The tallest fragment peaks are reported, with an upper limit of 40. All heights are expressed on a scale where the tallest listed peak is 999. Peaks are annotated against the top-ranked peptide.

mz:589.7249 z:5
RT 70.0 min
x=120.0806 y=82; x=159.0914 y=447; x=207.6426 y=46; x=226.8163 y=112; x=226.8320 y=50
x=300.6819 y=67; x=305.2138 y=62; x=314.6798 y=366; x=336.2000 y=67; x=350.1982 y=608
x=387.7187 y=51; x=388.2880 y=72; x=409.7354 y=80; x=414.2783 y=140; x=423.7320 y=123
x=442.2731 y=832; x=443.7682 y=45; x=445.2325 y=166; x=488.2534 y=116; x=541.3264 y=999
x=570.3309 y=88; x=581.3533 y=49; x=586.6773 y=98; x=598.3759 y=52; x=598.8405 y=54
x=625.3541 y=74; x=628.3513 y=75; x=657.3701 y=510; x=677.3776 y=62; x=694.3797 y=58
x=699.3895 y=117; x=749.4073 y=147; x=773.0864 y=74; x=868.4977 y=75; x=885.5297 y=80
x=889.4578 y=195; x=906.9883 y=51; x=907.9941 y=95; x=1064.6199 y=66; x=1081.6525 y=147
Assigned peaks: y(5) = 598.3759, y(8) +SSL = 885.5297, y(10) +PV = 1081.6525, y(10)^2 = 541.3264, y(11)^2 +D = 598.8405, y(13)^3 +K[+304.2071]E = 586.6773, y(15)^3 +PD = 657.3701, y(17)^3 +FE = 749.4073, y(18)^3 +A = 773.0864, b(1) +[+304.2071]-H = 442.2731, b(2) +W = 628.3513, b(2)^2 = 314.6798, b(3) +A = 699.3895, b(3)^2 = 350.1982, b(4)^2 +F = 423.7320, b(5)^2 +E = 488.2534, y(5)-NH3 = 581.3533, y(8)-NH3 = 868.4977, y(10)-NH3 = 1064.6199, a(1) = 414.2783, internal DK[+304.2071]E = 677.3776, internal PDK[+304.2071]ED = 889.4578, imm. F = 120.0806, imm. W = 159.0914, whole tag = 305.2138
Match: [+304.2071]-HWAFEPDK[+304.2071]EDPVSSLGIRPR
Posterior probability: 0.99
Modifications: a TMTpro tag on the N-terminus and a TMTpro tag on K8; Elemental formula: C121[13C]14H208N32[15N]4O37; Calculated monoisotopic mass: 2943.5852 Da; Precursor error: +1.0 ppm; Intensity explained: 83%; Bond coverage: 10 of 19; Measured neutral mass: 2943.588 Da; Stretches of unproven order: P6-D7, K8-E9, P11-V12, S13-L15, G16-R20

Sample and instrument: Proteins were subjected to digestion with trypsin. Instrument of acquisition: Orbitrap Fusion Lumos.